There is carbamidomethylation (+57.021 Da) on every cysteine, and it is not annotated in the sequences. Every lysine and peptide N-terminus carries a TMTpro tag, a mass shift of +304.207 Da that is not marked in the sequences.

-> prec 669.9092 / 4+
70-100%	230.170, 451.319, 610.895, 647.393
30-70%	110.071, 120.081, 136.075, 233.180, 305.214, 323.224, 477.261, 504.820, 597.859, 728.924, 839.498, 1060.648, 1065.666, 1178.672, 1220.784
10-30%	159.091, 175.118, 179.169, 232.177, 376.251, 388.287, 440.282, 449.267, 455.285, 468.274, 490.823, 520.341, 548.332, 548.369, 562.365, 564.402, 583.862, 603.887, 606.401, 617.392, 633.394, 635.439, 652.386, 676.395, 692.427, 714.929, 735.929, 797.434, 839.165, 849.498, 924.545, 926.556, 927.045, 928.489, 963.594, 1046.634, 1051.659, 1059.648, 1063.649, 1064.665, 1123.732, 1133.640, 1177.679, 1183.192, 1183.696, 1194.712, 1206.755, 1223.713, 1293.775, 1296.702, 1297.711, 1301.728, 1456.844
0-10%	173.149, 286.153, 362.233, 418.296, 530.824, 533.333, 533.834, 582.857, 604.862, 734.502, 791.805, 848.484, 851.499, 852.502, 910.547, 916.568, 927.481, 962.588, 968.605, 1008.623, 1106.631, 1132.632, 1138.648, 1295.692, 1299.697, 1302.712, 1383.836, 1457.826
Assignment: GDKVWVYPPE[Methyl]KK
P(correct): 90%
Modifications: methylation on E10
Precursor mass error: -3.0 ppm
Share of listed intensity explained: 36%
Bond coverage: 9 of 11
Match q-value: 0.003
Species: Homo sapiens
Observed mass: 2675.608 Da
Order taken from the database: P9-K11
Ions assigned:
immonium Y: 136.075
immonium W: 159.091
cleaved tag: 305.214
b1: 362.233
a2: 449.267
y1: 451.319
b3++: 455.285
b2: 477.261
b4++: 504.820
y4++: 562.365
b5++: 597.859
y5++: 610.895
b6++: 647.393
y6++: 692.427
b7++: 728.924
b4: 1008.623
y4: 1123.732
b5-NH3: 1177.679
b5: 1194.712
y5: 1220.784
b6: 1293.775
y6: 1383.836
b7: 1456.844

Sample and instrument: organism=Homo sapiens. Peptides were produced with trypsin as the protease. Precursors were fragmented using HCD; instrument: Orbitrap Exploris 480.